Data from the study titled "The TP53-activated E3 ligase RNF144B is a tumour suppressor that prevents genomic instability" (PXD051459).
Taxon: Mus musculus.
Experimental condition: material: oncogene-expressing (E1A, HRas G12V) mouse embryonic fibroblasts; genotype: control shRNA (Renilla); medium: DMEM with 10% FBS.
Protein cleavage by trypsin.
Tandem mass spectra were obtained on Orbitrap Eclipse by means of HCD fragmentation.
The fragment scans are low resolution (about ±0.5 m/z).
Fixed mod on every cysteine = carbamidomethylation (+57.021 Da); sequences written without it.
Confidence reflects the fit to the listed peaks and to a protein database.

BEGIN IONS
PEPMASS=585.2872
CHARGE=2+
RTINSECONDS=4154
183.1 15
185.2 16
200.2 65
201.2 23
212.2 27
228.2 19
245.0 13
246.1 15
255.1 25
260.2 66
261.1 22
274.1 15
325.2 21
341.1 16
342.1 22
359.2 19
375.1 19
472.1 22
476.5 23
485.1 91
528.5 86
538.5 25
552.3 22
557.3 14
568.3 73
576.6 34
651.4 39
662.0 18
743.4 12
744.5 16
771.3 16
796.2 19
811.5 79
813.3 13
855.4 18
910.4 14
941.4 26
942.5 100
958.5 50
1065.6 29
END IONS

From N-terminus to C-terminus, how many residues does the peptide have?
A total of 9 residues.

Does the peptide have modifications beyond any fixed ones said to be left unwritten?
Negative.

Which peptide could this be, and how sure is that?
{"NPFCLYDIK": 0.99}

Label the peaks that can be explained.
[(528.5, "y8 2+"), (811.5, "y6"), (260.2, "y2"), (958.5, "y7"), (651.4, "y5"), (576.6, "precursor-H2O 2+"), (212.2, "b2"), (941.4, "y7-NH3"), (538.5, "y4"), (342.1, "b3-NH3"), (359.2, "b3"), (375.1, "y3"), (341.1, "b3-H2O"), (910.4, "b7")]